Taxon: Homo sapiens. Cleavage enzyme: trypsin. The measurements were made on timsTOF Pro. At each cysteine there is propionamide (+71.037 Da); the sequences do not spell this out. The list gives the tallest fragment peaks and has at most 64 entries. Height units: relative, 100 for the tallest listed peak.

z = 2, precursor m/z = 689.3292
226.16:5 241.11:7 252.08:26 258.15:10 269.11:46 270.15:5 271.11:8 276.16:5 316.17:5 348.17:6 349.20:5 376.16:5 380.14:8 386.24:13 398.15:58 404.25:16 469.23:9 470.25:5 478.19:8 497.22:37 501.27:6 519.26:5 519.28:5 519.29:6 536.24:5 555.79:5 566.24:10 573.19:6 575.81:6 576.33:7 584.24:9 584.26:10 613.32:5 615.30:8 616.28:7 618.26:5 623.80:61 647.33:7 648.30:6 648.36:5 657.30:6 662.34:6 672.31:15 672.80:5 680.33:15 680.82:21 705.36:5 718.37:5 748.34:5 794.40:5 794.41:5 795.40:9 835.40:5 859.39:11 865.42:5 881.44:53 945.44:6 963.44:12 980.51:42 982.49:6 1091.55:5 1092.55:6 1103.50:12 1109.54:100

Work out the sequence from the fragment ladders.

The precursor is at m/z 689.3292, its charge is 2+, and its neutral mass is 1376.644 Da.

For the y series, read from the C-terminus and start from water plus a proton (19.018):
y2 276.16: +257.14 = a gap (could be E + K, or R + T, in either order)
y3 404.25: +128.09 = K
y4 519.28: +115.03 = D
y5 647.33: +128.05 = Q
y6 794.40: +147.07 = F
y7 881.44: +87.04 = S
y8 980.51: +99.07 = V
y9 1109.54: +129.03 = E
Difference between MH+ and the last y ion: 268.11 = a gap (could be H + M, in either order)

Start at 1.007 (a proton) and follow the b series from the N-terminus:
b2 269.11: +268.10 = a gap (could be H + M, in either order)
b3 398.15: +129.04 = E
b4 497.22: +99.07 = V
b5 584.26: +87.04 = S
b7 859.39: +275.13 = a gap (could be F + Q, or K + M(+15.99), in either order)

These singly charged ions give only part of the sequence: [gap 268.10]EVSFQDK[gap 257.14].

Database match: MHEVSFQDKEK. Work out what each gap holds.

Gap 268.10 -> MH (268.099)
Gap 257.14 -> EK (257.138)
Its calculated mass is 1376.639 Da, and the precursor gives 1376.644.

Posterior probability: 0.99
Marked peaks: a2+ = 241.11, y2-H2O+ = 258.15, b2+ = 269.11, y2+ = 276.16, b3-H2O+ = 380.14, y3-H2O+ = 386.24, b3+ = 398.15, y3+ = 404.25, int SFQD = 478.19, b4+ = 497.22, y4-H2O+ = 501.27, int FQDK = 519.26, y4+ = 519.28, b5-H2O+ = 566.24, b5+ = 584.26, y10-NH3++ = 615.30, b10++ = 616.28, y10++ = 623.80, y5+ = 647.33, p-H2O++ = 680.33, p-NH3++ = 680.82, y6+ = 794.40, b7+ = 859.39, y7+ = 881.44, y8+ = 980.51, y9-H2O+ = 1091.55, y9+ = 1109.54